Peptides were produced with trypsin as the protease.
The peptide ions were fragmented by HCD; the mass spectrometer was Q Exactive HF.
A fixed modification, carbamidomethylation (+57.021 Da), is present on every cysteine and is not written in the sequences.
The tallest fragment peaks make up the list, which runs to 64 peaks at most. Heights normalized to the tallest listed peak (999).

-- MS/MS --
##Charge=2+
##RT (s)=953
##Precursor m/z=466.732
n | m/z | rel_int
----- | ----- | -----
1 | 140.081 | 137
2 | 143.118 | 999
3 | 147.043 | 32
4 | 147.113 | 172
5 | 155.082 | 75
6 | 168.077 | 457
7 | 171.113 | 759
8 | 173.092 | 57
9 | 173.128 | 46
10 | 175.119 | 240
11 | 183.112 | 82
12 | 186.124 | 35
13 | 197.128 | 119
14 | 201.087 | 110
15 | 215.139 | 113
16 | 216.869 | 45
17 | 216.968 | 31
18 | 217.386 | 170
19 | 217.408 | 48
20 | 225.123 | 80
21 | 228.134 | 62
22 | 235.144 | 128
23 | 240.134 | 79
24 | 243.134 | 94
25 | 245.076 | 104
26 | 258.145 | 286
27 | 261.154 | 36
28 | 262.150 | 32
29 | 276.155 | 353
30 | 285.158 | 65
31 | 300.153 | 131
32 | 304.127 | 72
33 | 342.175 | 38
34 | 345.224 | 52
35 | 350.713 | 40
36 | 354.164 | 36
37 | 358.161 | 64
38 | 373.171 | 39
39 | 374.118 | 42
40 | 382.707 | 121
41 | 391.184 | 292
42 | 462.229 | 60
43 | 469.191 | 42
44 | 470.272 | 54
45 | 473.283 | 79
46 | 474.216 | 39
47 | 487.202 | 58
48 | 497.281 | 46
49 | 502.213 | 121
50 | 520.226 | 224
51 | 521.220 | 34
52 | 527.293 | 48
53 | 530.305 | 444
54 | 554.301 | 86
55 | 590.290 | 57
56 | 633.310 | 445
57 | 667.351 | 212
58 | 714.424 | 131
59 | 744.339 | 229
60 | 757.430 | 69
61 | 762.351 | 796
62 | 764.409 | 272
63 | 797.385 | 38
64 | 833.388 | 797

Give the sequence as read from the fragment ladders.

The neutral mass is 931.449 Da for the 2+ precursor at m/z 466.732.

y series, C-terminal end first, starting from the mass of water plus a proton (19.018):
y1 147.113: +128.095 = K
y2 276.155: +129.042 = E
y3 391.184: +115.029 = D
y4 520.226: +129.042 = E
y5 633.310: +113.084 = L/I
y6 762.351: +129.041 = E
y7 833.388: +71.037 = A
End of the y ladder to MH+: 99.07 = V

Here is the b series, read from the N-terminus and starting from a proton (1.007):
b2 171.113: +170.106 = a gap (could be A + V, or G + L/I, in either order)
b3 300.153: +129.040 = E

Calculated mass 931.450 Da; matched peptide VAELEDEK. The ladders do not distinguish L from I.

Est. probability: 0.99
Fragment assignments: a2 at 143.118, y1 at 147.113, b2 at 171.113, int(AE-28) at 173.092, int(AE) at 201.087, int(EL-28) at 215.139, int(EL-18) at 225.123, int(EL) at 243.134, int(ED) at 245.076, y2-18 at 258.145, y2 at 276.155, b3 at 300.153, int(LED) at 358.161, y3-18 at 373.171, int(EDE) at 374.118, y3 at 391.184, int(ELED) at 487.202, y4-18 at 502.213, y4 at 520.226, y5 at 633.310, y6-18 at 744.339, y6 at 762.351, y7 at 833.388